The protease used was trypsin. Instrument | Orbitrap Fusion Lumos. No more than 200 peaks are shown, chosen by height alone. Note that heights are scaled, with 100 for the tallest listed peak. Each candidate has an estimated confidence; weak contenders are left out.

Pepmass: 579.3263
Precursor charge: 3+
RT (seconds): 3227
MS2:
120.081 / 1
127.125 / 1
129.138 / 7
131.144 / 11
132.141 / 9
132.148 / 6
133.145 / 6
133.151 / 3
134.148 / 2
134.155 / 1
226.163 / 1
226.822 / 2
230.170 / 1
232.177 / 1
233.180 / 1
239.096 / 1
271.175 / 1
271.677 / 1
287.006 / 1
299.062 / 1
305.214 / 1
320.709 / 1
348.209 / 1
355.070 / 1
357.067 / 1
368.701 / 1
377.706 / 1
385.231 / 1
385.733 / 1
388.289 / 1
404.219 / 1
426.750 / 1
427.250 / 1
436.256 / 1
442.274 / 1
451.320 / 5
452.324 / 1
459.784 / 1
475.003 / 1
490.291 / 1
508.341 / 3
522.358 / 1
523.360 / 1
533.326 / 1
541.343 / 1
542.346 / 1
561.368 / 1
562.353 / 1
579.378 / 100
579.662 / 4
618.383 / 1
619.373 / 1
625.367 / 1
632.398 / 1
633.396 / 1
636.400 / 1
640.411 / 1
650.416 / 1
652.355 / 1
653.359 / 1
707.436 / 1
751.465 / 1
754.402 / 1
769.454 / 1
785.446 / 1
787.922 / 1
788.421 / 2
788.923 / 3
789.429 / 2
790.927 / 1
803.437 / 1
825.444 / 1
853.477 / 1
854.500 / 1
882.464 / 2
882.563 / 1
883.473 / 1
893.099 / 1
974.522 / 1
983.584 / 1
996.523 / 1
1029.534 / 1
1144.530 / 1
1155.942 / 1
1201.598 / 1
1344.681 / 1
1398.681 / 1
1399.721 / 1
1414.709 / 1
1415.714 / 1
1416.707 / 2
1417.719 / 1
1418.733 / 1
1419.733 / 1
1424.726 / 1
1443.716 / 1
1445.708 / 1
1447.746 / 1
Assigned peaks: y1 +K(+304.21) = 451.320, y1 2+ = 226.163, y2 +G = 508.341, y3 +Q = 636.400, y4 +A = 707.436, y5 +F = 854.500, b2 +(+304.21)-GQ = 490.291, b3 +Y = 653.359, b4 +T = 754.402, b5 +A = 825.444, b6 +G = 882.464, b7 +F = 1029.534, y3-NH3 = 619.373, a3 = 625.367, Imm-F = 120.081, cleaved tag = 305.214, reporter = 127.125, reporter = 129.138, reporter = 131.144, reporter = 132.141, reporter = 132.148, reporter = 133.145, reporter = 133.151, reporter = 134.148, reporter = 134.155, y1 isotope = 452.324, b6 isotope = 883.473
Possible identities:
1) (+304.21)-GQYTAGFAQGK(+304.21) [secure]
Chemical formula: C66[13C]14H124N16[15N]4O22
Theoretical neutral mass: 1734.9550 Da
Mass error: +1.2 ppm
Explained intensity: 31%
Cleavages seen: 9 of 10
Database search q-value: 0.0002
Residues the ladder does not order: G1-Q2
Probable co-eluting peptide: (+304.21)-HVVETLTQAK(+304.21), charge 3, m/z 578.69; its peaks: y2 = 522.358, b2 = 541.343, b3 = 640.411, y3 = 650.416, y4 = 751.465, b4 = 769.454, b6 = 983.584